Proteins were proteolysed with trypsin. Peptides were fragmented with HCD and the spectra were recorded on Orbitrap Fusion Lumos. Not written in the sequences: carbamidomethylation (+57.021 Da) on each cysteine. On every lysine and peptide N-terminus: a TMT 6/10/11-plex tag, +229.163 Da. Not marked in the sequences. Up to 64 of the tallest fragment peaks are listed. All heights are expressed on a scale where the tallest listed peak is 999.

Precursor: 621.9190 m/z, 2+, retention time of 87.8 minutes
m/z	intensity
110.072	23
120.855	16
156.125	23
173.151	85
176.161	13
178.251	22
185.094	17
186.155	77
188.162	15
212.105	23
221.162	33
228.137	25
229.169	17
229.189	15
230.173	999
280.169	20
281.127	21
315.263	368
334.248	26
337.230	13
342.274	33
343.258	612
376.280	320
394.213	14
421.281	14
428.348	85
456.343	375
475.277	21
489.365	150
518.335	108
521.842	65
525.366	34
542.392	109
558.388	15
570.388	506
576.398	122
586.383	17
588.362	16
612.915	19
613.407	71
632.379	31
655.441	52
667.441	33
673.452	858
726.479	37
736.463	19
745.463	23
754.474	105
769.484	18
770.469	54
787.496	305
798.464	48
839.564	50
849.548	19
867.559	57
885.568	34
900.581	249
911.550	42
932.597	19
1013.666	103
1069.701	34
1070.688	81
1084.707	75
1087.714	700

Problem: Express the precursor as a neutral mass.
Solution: 1241.823 Da, found by subtracting 1.00728 from the m/z and multiplying the difference by 2.

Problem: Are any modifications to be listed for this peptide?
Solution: Negative.

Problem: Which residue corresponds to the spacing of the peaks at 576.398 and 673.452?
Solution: Gap: 97.054 | Match: proline (P) | Residue mass: 97.053

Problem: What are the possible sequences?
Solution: LLNPSLK
Est. probability: 0.99

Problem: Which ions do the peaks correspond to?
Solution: 185.094 [int. PS]; 212.105 [int. NP]; 228.137 [int. LN]; 230.173 [intact tag]; 315.263 [a1]; 337.230 [y4++]; 343.258 [b1]; 376.280 [y1]; 428.348 [a2]; 456.343 [b2]; 489.365 [y2]; 542.392 [a3]; 558.388 [y3-H2O]; 570.388 [b3]; 576.398 [y3]; 612.915 [precursor-H2O++]; 613.407 [precursor-NH3++]; 655.441 [y4-H2O]; 667.441 [b4]; 673.452 [y4]; 726.479 [a5]; 736.463 [b5-H2O]; 754.474 [b5]; 769.484 [y5-H2O]; 770.469 [y5-NH3]; 787.496 [y5]; 839.564 [a6]; 849.548 [b6-H2O]; 867.559 [b6]; 900.581 [y6]

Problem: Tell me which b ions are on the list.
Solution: b1, b2, b3, b4, b5 and b6.